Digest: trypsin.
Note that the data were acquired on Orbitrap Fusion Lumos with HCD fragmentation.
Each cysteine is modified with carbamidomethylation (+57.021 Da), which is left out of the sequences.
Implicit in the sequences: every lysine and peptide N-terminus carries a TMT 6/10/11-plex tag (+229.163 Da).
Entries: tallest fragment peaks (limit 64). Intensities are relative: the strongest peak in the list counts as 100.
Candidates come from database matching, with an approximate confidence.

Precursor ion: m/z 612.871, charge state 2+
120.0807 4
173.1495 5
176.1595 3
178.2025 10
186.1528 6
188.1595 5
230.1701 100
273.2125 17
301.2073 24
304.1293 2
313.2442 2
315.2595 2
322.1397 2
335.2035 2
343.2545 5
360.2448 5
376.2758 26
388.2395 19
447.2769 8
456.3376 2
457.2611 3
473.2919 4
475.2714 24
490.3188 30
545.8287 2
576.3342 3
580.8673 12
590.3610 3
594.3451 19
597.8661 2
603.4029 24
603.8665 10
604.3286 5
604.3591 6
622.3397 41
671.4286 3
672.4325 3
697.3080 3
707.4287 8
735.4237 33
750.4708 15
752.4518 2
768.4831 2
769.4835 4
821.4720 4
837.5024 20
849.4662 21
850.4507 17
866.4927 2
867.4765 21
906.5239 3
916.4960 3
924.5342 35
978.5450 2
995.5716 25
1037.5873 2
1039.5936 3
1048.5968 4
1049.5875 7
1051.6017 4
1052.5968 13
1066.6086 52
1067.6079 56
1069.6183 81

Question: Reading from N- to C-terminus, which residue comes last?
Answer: Lysine, i.e. K.

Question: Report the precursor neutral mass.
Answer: 1223.727 Da. Working: subtract the proton mass 1.00728 from the m/z, then multiply by 2.

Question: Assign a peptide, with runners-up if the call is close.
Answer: ASSFLNK - almost certain, 99%

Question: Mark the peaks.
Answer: [(120.0807, "imm. F"), (230.1701, "whole tag"), (273.2125, "a1"), (301.2073, "b1"), (304.1293, "internal SSF-H2O"), (322.1397, "internal SSF"), (360.2448, "a2"), (376.2758, "y1"), (388.2395, "b2"), (447.2769, "a3"), (457.2611, "b3-H2O"), (473.2919, "y2-NH3"), (475.2714, "b3"), (490.3188, "y2"), (594.3451, "a4"), (603.4029, "y3"), (603.8665, "precursor-H2O(2+)"), (604.3286, "b4-H2O"), (604.3591, "precursor-NH3(2+)"), (622.3397, "b4"), (707.4287, "a5"), (735.4237, "b5"), (750.4708, "y4"), (821.4720, "a6"), (837.5024, "y5"), (849.4662, "b6"), (906.5239, "y6-H2O"), (924.5342, "y6")]

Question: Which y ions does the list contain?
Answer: y1, y2, y3, y4, y5 and y6.

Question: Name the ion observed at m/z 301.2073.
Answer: Peak m/z 301.2073 -> b1: the first residue (A), charge 1+.

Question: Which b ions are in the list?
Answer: b1, b2, b3, b4, b5 and b6.